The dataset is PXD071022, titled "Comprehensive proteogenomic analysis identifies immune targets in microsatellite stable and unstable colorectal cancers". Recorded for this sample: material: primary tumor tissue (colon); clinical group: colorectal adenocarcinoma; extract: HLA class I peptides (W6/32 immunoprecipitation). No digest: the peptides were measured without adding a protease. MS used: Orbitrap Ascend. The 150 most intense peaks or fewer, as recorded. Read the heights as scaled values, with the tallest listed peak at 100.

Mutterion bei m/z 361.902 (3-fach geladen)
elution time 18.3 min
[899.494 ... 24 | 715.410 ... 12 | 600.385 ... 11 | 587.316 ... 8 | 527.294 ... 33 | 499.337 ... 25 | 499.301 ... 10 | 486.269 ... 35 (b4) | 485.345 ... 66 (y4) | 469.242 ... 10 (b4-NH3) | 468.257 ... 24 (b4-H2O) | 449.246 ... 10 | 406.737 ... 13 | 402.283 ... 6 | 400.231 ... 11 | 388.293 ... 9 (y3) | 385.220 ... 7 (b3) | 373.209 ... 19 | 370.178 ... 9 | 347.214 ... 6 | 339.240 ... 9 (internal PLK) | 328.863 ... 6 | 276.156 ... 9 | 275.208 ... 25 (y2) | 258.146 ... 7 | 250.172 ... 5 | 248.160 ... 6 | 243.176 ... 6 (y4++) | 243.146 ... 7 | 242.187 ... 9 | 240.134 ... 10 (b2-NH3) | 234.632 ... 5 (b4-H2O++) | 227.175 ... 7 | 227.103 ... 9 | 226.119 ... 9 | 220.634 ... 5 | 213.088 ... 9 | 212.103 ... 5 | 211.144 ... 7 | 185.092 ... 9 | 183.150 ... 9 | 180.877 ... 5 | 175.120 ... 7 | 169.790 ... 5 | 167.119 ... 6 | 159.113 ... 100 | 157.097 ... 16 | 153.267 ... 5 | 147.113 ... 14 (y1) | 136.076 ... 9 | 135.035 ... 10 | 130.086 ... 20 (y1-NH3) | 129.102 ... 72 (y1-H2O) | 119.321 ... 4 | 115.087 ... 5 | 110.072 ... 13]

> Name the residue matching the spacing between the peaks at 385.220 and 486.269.
Peak-to-peak difference 101.049; matches threonine (T), residue mass 101.048.

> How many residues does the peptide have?
The peptide is 9 residues long.

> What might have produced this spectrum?
KQQTIPLKK, 0.99

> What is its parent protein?
HAUS augmin-like complex subunit 1 (HAUS1, Q96CS2), residues 228 to 236.